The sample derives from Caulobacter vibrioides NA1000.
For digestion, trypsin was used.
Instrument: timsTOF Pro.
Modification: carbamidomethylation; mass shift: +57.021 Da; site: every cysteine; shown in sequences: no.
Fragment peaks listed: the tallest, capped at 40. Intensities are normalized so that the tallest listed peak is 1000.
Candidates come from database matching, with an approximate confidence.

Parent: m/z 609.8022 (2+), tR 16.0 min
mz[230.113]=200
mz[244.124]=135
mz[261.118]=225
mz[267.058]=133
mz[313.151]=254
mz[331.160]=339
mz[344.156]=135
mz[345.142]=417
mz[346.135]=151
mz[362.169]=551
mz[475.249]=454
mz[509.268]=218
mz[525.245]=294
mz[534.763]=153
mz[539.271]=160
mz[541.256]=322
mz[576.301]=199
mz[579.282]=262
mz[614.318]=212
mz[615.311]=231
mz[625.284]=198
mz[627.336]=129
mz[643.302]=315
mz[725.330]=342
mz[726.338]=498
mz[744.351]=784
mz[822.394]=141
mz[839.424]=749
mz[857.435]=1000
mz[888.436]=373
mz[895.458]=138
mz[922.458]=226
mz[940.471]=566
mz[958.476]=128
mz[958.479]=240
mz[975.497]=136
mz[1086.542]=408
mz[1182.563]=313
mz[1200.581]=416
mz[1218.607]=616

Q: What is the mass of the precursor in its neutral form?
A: It is 1217.590 Da, since (m/z − 1.00728) × 2 gives that value.

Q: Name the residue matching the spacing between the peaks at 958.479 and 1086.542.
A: They sit 128.063 apart, and that matches glutamine (Q) (residue mass 128.059).

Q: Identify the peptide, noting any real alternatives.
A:
1) DKSPNTTITQN (prob. 0.99)

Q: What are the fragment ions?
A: 261.118 -> y2 | 362.169 -> y3 | 475.249 -> y4 | 576.301 -> y5 | 888.436 -> y8 | 331.160 -> b3 | 643.302 -> b6 | 744.351 -> b7 | 857.435 -> b8 | 958.479 -> b9 | 1086.542 -> b10 | 344.156 -> y3-H2O | 345.142 -> y3-NH3 | 313.151 -> b3-H2O | 726.338 -> b7-H2O | 839.424 -> b8-H2O | 940.471 -> b9-H2O | 534.763 -> b10-H2O^2+ | 615.311 -> a6 | 230.113 -> TQ internal

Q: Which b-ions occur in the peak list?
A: b3, b6, b7, b8, b9 and b10.

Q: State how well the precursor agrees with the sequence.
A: The calculated m/z equals 609.8017; accordingly, the error equals +0.9 ppm.

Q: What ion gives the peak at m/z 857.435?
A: The peak at m/z 857.435 is assigned to b8, which represents the first 8 residues (DKSPNTTI), charge 1+.

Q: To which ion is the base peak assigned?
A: The ion b8 accounts for m/z 857.435: the first 8 residues (DKSPNTTI), charge 1+.